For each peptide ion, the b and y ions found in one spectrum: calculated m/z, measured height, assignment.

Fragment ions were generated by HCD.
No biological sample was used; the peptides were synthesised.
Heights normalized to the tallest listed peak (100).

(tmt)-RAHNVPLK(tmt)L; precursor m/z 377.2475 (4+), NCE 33
> 132.102 ... 15 y1
> 236.808 ... 4 b4 3+
> 269.831 ... 1 b5 3+
> 297.687 ... 10 b3 2+
> 339.877 ... 2 b7 3+
> 354.709 ... 72 b4 2+
> 404.243 ... 100 b5 2+
> 452.769 ... 11 b6 2+
> 458.963 ... 30 b8 3+
> 489.360 ... 41 y2
> 509.311 ... 11 b7 2+
> 602.444 ... 4 y3
> 699.497 ... 3 y4
> 708.410 ... 4 b4
> 807.479 ... 2 b5

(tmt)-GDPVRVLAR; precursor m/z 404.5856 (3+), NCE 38
> 175.119 ... 17 y1
> 246.156 ... 3 y2
> 287.192 ... 5 b1
> 307.708 ... 2 y5 2+
> 357.243 ... 2 y6 2+
> 359.240 ... 7 y3
> 377.724 ... 6 b5 2+
> 402.219 ... 81 b2
> 405.769 ... 100 y7 2+
> 427.258 ... 2 b6 2+
> 458.309 ... 12 y4
> 483.800 ... 3 b7 2+
> 499.271 ... 7 b3
> 519.319 ... 1 b8 2+

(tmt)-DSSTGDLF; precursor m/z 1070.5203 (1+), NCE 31
> 345.197 ... 15 b1
> 432.229 ... 9 b2
> 519.261 ... 13 b3
> 620.309 ... 10 b4
> 677.330 ... 7 b5
> 792.357 ... 100 b6
> 905.441 ... 21 b7

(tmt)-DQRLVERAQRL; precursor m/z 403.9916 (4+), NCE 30
> 315.182 ... 1 b3 2+
> 322.204 ... 2 y5 2+
> 345.197 ... 50 b1
> 376.223 ... 5 b7 3+
> 386.725 ... 1 y6 2+
> 423.590 ... 100 y10 3+
> 436.259 ... 5 y7 2+
> 485.780 ... 1 b6 2+
> 487.299 ... 2 y4
> 492.801 ... 4 y8 2+

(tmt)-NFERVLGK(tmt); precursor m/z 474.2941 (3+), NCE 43
> 344.213 ... 58 b1
> 376.276 ... 22 y1
> 388.716 ... 32 b4 2+
> 401.279 ... 17 y5 2+
> 433.297 ... 100 y2
> 438.250 ... 4 b5 2+
> 465.800 ... 3 y6 2+
> 491.282 ... 43 b2
> 494.793 ... 2 b6 2+
> 523.303 ... 2 b7 2+
> 539.335 ... 5 y7 2+
> 546.381 ... 48 y3
> 620.324 ... 27 b3
> 645.450 ... 17 y4
> 776.425 ... 1 b4

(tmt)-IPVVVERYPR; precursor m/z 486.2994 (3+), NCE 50
> 175.119 ... 25 y1
> 272.172 ... 16 y2
> 343.254 ... 100 b1
> 410.227 ... 1 y6 2+
> 435.235 ... 10 y3
> 440.307 ... 15 b2
> 459.761 ... 1 y7 2+
> 509.296 ... 1 y8 2+
> 539.375 ... 22 b3
> 557.822 ... 3 y9 2+
> 591.336 ... 2 y4
> 638.444 ... 3 b4
> 819.447 ... 1 y6
> 918.516 ... 1 y7

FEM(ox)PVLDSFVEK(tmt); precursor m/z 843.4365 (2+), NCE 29
> 277.118 ... 24 b2
> 376.276 ... 33 y1
> 424.154 ... 63 b3
> 505.318 ... 38 y2
> 604.387 ... 34 y3
> 620.275 ... 12 b5
> 631.863 ... 34 y9 2+
> 705.381 ... 24 y10 2+
> 733.359 ... 10 b6
> 751.455 ... 27 y4
> 838.487 ... 46 y5
> 848.386 ... 3 b7
> 953.514 ... 75 y6
> 1066.598 ... 58 y7
> 1165.667 ... 9 y8
> 1262.719 ... 100 y9

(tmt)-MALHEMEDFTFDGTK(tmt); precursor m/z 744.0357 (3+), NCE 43
> 341.699 ... 55 b4 2+
> 361.211 ... 12 b1
> 376.276 ... 19 y1
> 406.220 ... 61 b5 2+
> 432.248 ... 48 b2
> 471.741 ... 8 b6 2+
> 477.323 ... 6 y2
> 534.345 ... 40 y3
> 536.262 ... 6 b7 2+
> 545.332 ... 100 b3
> 593.775 ... 16 b8 2+
> 649.372 ... 17 y4
> 682.391 ... 14 b4
> 796.440 ... 10 y5
> 811.433 ... 7 b5
> 897.488 ... 5 y6
> 942.474 ... 1 b6
> 1044.556 ... 2 y7
> 1186.543 ... 1 b8

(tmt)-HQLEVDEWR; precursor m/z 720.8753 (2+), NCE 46
> 175.119 ... 99 y1
> 361.198 ... 100 y2
> 367.229 ... 72 b1
> 369.211 ... 7 b4 2+
> 490.241 ... 40 y3
> 495.288 ... 56 b2
> 605.268 ... 5 y4
> 608.372 ... 20 b3
> 704.336 ... 8 y5
> 737.414 ... 21 b4
> 833.379 ... 2 y6
> 836.483 ... 2 b5
> 946.463 ... 5 y7
> 951.510 ... 9 b6
> 1074.521 ... 3 y8

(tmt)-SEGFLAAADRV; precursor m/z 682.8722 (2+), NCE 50
> 118.086 ... 2 y1
> 266.148 ... 1 y5 2+
> 274.187 ... 69 y2
> 317.202 ... 33 b1
> 358.208 ... 1 y7 2+
> 389.214 ... 13 y3
> 446.245 ... 31 b2
> 460.251 ... 6 y4
> 503.266 ... 79 b3
> 531.289 ... 5 y5
> 602.326 ... 4 y6
> 650.335 ... 100 b4
> 715.410 ... 2 y7
> 763.419 ... 42 b5
> 834.456 ... 17 b6
> 905.493 ... 3 b7
> 919.500 ... 3 y9
> 1048.542 ... 1 y10
> 1091.557 ... 4 b9